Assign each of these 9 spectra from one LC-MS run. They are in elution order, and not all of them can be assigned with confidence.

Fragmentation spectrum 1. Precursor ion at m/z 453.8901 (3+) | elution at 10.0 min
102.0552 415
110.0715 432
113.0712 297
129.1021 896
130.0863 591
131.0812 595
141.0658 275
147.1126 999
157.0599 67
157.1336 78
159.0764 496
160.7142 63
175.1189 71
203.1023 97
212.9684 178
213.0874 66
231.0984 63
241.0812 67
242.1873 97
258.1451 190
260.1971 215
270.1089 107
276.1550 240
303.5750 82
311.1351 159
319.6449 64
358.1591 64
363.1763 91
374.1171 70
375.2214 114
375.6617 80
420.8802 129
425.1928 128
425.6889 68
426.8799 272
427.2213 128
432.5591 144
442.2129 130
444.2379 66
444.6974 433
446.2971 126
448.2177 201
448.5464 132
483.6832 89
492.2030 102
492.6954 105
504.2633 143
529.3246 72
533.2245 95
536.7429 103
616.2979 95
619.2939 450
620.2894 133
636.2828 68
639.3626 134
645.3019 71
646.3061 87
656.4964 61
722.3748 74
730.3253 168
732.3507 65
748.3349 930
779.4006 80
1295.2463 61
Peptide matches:
1) KNHEEEM[Oxidation]SVLK [90%]
Peaks accounted for: y1 147.1126; y2 260.1971; y4 446.2971; y6 722.3748; b5 2+ 319.6449; y1-H2O 129.1021; y1-NH3 130.0863; y2-H2O 242.1873; b2-H2O 2+ 113.0712; b3-NH3 363.1763; b5-NH3 2+ 311.1351; b8-H2O 2+ 492.2030; precursor-CH4SO 3+ 432.5591; precursor-NH3 3+ 448.2177; immonium E 102.0552; immonium H 110.0715

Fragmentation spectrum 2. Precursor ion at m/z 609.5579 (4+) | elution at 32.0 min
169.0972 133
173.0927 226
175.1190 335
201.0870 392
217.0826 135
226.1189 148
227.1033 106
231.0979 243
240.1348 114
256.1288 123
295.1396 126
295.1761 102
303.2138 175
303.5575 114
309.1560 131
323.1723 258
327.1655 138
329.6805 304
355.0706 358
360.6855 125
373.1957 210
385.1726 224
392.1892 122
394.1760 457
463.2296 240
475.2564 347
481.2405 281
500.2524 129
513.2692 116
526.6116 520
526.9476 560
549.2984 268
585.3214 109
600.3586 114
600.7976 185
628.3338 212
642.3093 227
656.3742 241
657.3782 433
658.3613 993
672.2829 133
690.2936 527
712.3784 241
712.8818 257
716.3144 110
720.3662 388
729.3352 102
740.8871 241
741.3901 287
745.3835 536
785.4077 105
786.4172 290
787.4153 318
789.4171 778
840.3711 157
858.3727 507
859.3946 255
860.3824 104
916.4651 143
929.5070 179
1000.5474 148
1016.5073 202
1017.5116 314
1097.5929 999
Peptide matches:
1) TDKTDEPAPGPASAPAALSPEEKR [99%]
Peaks accounted for: y1 175.1190; y2 303.2138; y5 658.3613; y5 2+ 329.6805; y6 745.3835; y6 2+ 373.1957; y8 929.5070; y9 1000.5474; y10 1097.5929; y10 2+ 549.2984; y12 2+ 628.3338; y14 2+ 712.3784; y14 3+ 475.2564; y15 2+ 740.8871; y16 2+ 789.4171; y16 3+ 526.6116; b2 217.0826; b3 2+ 173.0927; b6 690.2936; b7 2+ 394.1760; b8 858.3727; b3-H2O 327.1655; b6-H2O 672.2829; b7-H2O 2+ 385.1726; b8-H2O 840.3711; int(PA) 169.0972; int(APG) 226.1189; int(EP) 227.1033; int(APA) 240.1348; int(PAS) 256.1288; int(PAPG) 323.1723; int(PGPASA) 481.2405; y16 3+ iso1 526.9476; y14 2+ iso1 712.8818; y15 2+ iso1 741.3901

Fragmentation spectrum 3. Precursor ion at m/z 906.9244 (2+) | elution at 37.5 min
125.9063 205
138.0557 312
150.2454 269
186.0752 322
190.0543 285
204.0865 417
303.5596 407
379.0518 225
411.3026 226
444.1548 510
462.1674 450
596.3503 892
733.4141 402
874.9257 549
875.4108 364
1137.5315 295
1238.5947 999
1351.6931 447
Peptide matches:
1) [Acetyl]-M[Oxidation]NSAITTC[Propionamide]EHPNPLR [90%]
Peaks accounted for: y5 596.3503; y6 733.4141; y9 1137.5315; y10 1238.5947; y11 1351.6931; b1 190.0543; b4 462.1674; b4-H2O 444.1548; precursor-CH4SO 2+ 874.9257

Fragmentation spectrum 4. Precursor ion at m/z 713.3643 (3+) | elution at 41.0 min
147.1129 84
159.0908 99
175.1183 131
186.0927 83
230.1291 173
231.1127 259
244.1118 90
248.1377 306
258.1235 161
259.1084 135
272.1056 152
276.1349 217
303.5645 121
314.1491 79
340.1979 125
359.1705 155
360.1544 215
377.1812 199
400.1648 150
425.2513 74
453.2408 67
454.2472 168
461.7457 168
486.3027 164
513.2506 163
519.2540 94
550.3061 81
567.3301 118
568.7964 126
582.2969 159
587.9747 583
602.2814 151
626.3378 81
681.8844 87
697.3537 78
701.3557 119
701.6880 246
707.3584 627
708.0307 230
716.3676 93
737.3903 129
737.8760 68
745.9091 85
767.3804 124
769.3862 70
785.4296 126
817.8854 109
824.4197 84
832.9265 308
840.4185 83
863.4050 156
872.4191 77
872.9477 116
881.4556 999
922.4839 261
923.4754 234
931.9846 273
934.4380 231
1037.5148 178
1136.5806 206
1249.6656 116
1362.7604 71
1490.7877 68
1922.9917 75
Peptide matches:
1) QFTPC[Propionamide]QLLVDHANNPNKK [99%]
Peaks accounted for: y1 147.1129; y4 486.3027; y7 785.4296; y8 922.4839; y8 2+ 461.7457; y9 1037.5148; y9 2+ 519.2540; y10 1136.5806; y10 2+ 568.7964; y11 1249.6656; y12 1362.7604; y12 2+ 681.8844; y13 2+ 745.9091; y14 2+ 832.9265; y15 2+ 881.4556; y15 3+ 587.9747; y16 2+ 931.9846; b2 276.1349; b3 377.1812; y6-NH3 697.3537; y13-NH3 2+ 737.3903; y14-NH3 2+ 824.4197; y15-NH3 2+ 872.9477; y16-NH3 2+ 923.4754; b2-H2O 258.1235; b2-NH3 259.1084; b3-H2O 359.1705; b3-NH3 360.1544; b14-H2O 2+ 817.8854; a2 248.1377; precursor-H2O 3+ 707.3584; int(PC[Propionamide]-CO) 244.1118; int(PC[Propionamide]) 272.1056; int(PNK) 340.1979; int(PC[Propionamide]Q) 400.1648; int(PC[Propionamide]QL) 513.2506; int(PC[Propionamide]QLL) 626.3378

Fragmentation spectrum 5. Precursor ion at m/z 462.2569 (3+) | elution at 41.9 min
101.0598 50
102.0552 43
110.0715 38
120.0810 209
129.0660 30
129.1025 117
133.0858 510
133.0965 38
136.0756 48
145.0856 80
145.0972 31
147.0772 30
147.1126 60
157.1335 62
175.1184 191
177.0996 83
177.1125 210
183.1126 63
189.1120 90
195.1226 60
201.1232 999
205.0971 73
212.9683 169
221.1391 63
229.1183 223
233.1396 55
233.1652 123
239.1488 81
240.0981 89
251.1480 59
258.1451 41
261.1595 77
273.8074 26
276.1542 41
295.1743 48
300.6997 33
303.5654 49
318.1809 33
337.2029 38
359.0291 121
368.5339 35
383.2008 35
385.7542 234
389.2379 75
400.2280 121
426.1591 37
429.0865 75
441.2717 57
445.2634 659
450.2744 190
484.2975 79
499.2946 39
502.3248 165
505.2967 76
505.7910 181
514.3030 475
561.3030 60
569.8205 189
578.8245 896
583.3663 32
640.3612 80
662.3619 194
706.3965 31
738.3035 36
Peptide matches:
1) DLEQEGLVAVRR [99%]
Peaks accounted for: y1 175.1184; y5 2+ 300.6997; y7 2+ 385.7542; y8 2+ 450.2744; y9 2+ 514.3030; y10 2+ 578.8245; b2 229.1183; y4-NH3 484.2975; y5-NH3 583.3663; y8-H2O 2+ 441.2717; y9-H2O 2+ 505.2967; y9-NH3 2+ 505.7910; y10-H2O 2+ 569.8205; a2 201.1232; immonium E 102.0552

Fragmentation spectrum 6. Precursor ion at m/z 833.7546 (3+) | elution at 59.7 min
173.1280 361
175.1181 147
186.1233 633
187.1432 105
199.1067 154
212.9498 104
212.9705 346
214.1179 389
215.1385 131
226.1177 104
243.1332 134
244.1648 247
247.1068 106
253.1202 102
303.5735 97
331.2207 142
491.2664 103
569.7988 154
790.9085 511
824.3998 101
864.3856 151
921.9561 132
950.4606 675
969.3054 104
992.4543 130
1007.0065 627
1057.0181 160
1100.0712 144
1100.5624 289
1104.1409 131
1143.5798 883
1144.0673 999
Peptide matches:
1) NVSSVLGFDSNQLPANAPIEDRR [90%]
Peaks accounted for: y1 175.1181; y2 331.2207; y10 2+ 569.7988; y14 2+ 790.9085; y16 2+ 921.9561; y17 2+ 950.4606; y18 2+ 1007.0065; y20 2+ 1100.0712; y21 2+ 1143.5798; b2 214.1179; a2 186.1233; int(IE-CO) 215.1385; int(IE) 243.1332

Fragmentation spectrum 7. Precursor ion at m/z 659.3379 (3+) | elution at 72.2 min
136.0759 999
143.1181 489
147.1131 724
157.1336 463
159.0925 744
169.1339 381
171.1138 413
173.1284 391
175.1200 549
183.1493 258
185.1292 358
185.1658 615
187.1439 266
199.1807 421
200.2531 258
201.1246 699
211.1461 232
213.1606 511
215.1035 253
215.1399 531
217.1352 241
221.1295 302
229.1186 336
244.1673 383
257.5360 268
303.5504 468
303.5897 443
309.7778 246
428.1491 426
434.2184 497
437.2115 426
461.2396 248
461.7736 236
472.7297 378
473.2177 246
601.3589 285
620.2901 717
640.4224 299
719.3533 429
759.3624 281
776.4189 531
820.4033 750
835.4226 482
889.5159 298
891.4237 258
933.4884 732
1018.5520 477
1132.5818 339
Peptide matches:
1) QM[Oxidation]AEIAVNAVLTVADMQR [90%]
Peaks accounted for: y1 175.1200; y3 434.2184; y5 620.2901; y6 719.3533; y7 820.4033; y8 933.4884

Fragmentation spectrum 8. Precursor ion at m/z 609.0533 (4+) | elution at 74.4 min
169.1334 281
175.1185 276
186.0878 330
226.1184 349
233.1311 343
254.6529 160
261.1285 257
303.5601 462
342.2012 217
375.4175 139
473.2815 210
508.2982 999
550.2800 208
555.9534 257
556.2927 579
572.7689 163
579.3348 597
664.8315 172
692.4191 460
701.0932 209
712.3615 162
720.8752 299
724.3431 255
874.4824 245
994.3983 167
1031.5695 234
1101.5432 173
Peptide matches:
1) M[Oxidation]LDEMKDNLLLDMYLAPHVR [75%]
2) MLDEM[Oxidation]KDNLLLDMYLAPHVR [10%]
Localization is not certain.
Peaks accounted for for the leading candidate: y1 175.1185; y4 508.2982; y4 2+ 254.6529; y5 579.3348; y6 692.4191; y9 1101.5432; b2 261.1285; b12 2+ 724.3431; a2 233.1311; int(LLD) 342.2012

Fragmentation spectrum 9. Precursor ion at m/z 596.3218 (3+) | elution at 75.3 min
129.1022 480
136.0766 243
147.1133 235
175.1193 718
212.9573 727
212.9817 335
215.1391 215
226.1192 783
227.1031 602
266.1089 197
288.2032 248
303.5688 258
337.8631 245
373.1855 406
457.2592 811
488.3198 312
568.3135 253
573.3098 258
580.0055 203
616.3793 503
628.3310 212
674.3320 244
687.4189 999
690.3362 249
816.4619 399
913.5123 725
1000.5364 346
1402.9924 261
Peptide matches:
1) LGMPQFLSPEAQSLLR [99%]
Peaks accounted for: y1 175.1193; y2 288.2032; y4 488.3198; y5 616.3793; y6 687.4189; y7 816.4619; y8 913.5123; y8 2+ 457.2592; y9 1000.5364; b6 674.3320; int(PQ) 226.1192; int(PE) 227.1031; int(PQF) 373.1855

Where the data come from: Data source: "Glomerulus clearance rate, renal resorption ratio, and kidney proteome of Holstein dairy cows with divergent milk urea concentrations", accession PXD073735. The sample analysed here came from Bos taurus. The sample: strain: German Holstein; material: kidney cortex and medulla; medium: total mixed ration, 15% crude protein. Enzyme used for proteolysis: trypsin. Measured on Q Exactive HF.